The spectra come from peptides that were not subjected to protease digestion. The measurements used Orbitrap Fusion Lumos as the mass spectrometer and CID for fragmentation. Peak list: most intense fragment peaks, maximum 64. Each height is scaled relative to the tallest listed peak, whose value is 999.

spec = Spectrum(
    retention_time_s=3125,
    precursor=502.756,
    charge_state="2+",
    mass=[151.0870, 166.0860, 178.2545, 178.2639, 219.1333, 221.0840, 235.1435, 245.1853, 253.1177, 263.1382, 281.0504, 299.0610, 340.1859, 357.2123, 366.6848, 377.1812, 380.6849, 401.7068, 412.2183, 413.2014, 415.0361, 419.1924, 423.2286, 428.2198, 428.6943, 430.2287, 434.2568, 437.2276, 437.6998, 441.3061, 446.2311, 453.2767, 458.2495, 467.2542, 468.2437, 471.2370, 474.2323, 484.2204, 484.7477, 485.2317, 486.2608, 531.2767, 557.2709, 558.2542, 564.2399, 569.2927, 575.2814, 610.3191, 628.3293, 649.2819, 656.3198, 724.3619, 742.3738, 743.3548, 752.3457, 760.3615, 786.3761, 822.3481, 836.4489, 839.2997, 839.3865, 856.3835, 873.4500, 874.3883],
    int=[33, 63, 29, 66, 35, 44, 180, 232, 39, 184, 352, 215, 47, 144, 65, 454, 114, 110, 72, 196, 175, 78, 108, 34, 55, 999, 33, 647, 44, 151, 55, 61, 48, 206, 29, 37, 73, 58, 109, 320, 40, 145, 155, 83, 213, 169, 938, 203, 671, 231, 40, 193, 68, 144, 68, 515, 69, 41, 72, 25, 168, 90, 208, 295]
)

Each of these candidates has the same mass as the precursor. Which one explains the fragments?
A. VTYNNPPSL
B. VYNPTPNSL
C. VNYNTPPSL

Answer: B, VYNPTPNSL. Matches among the b and y ions: 2 for A, 10 for B and 4 for C.

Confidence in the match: secure
Fragment matches:
219.1333 y2
235.1435 a2
263.1382 b2
377.1812 b3
412.2183 y4-H2O
413.2014 y4-NH3
430.2287 y4
474.2323 b4
531.2767 y5
557.2709 b5-H2O
558.2542 b5-NH3
575.2814 b5
610.3191 y6-H2O
628.3293 y6
724.3619 y7-H2O
742.3738 y7
786.3761 b7
856.3835 b8-NH3
Probably mixed in: APEEHPVLL, charge 2, m/z 502.77; its peaks: y2 245.1853, y4 441.3061, b5 564.2399, b7 760.3615, y7 836.4489, b8 873.4500